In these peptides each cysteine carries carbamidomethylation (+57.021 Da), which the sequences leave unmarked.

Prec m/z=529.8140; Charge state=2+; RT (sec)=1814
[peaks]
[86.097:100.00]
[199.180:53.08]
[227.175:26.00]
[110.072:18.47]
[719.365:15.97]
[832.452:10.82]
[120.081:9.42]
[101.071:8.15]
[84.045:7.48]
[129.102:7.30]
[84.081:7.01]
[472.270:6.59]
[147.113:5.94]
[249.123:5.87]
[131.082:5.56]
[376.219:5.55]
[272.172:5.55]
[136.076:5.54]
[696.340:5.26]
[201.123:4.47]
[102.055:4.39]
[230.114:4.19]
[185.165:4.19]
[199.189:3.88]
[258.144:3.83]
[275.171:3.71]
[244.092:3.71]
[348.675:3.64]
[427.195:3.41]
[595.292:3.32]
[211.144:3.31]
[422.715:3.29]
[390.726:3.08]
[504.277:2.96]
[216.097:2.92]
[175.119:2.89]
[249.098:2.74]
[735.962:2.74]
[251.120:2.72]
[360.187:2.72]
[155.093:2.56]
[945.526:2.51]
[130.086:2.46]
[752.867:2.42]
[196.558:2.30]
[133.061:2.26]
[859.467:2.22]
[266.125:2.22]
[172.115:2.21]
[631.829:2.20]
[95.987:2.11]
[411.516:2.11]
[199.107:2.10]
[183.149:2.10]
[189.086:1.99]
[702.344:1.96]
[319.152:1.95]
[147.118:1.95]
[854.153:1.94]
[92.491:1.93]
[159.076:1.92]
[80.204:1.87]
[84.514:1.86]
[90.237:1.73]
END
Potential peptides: {"LLISQQTQK": "99%"}
Molecular formula: C46H83N13O15 | Theoretical neutral mass: 1057.6132 Da | Share of listed intensity explained: 65% | Bond coverage: 7 of 8 | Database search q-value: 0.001 | Protein match: ER lipid raft associated 2 (ERLIN2, A0A671XQF7) | Location: 193-201 | Observed mass: 1057.613 Da | Residues the ladder does not order: S4-Q5
Peak labels: 147.113 y1, 275.171 y2, 376.219 y3, 504.277 y4, 719.365 y6, 360.187 y6²⁺, 832.452 y7, 945.526 y8, 227.175 b2, 129.102 y1-H2O, 130.086 y1-NH3, 258.144 y2-NH3, 702.344 y6-NH3, 199.180 a2, 201.123 internal IS, 216.097 internal SQ, 230.114 internal QT, 84.045 imm. Q-NH3, 84.081 imm. K-NH3, 86.097 imm. L/I, 101.071 imm. Q

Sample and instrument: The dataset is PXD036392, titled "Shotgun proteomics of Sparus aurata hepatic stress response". The specimen is from Sparus aurata. Experimental condition: material: liver; trial: net handling; time: 45 days. Digestion of the proteins employed trypsin. Measured on Q Exactive.